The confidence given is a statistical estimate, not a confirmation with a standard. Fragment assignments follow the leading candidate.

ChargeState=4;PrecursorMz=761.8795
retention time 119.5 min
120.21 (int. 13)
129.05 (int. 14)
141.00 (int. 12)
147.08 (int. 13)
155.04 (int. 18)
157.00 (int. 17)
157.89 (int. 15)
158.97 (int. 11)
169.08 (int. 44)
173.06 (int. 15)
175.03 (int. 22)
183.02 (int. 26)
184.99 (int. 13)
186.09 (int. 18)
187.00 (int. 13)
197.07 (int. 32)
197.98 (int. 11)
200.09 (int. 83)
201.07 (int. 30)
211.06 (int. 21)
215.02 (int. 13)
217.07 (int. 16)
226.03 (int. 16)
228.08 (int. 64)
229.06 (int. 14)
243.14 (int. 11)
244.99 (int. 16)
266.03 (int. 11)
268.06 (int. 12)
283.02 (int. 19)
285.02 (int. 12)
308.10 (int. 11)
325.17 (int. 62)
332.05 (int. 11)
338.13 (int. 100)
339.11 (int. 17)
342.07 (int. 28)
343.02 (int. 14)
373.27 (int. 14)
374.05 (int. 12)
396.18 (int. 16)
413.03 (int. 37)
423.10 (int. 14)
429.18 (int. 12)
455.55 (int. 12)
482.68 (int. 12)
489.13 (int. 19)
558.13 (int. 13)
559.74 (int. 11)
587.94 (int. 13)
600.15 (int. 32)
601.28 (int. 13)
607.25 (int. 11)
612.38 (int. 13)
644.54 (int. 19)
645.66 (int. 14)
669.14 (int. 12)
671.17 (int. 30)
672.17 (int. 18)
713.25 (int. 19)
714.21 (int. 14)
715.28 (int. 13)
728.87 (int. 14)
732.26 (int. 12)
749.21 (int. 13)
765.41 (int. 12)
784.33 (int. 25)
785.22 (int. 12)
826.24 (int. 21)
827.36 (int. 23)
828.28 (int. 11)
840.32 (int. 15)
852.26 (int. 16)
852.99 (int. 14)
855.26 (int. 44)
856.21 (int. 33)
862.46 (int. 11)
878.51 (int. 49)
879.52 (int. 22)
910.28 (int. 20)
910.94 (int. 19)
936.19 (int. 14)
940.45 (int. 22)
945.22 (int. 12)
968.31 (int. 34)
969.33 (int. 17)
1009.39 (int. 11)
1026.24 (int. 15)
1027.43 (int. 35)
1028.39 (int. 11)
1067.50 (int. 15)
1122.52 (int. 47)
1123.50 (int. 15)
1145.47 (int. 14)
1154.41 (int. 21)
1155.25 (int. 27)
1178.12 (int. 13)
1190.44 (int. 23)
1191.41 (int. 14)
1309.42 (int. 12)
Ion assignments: {"175.03": "y1+", "338.13": "y2+", "600.15": "y4+", "671.17": "y5+", "784.33": "y6+", "855.26": "y7+", "1067.50": "y9+", "910.28": "y15++", "1154.41": "y19++", "228.08": "b2+", "342.07": "b3+", "413.03": "b4+", "157.00": "y1-H2O+", "200.09": "a2+", "968.31": "y8+ or y16++", "601.28": "y4+ isotope", "785.22": "y6+ isotope"}
Best match: NLNAPVQPFEDPEHM[Oxidation]KNVIALAFDYR
ID confidence: confident, 99%
Share of listed intensity explained: 29%; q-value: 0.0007; Organism: Homo sapiens

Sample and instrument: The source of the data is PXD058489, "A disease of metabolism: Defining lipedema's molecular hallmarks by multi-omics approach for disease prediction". Species: Homo sapiens. The sample: run type: fraction series; material: subcutaneous adipose tissue; fraction: gel slice 1. The digestion used trypsin. The instrument in this experiment was Orbitrap Fusion Lumos. Fragment m/z values are accurate only to about 0.5.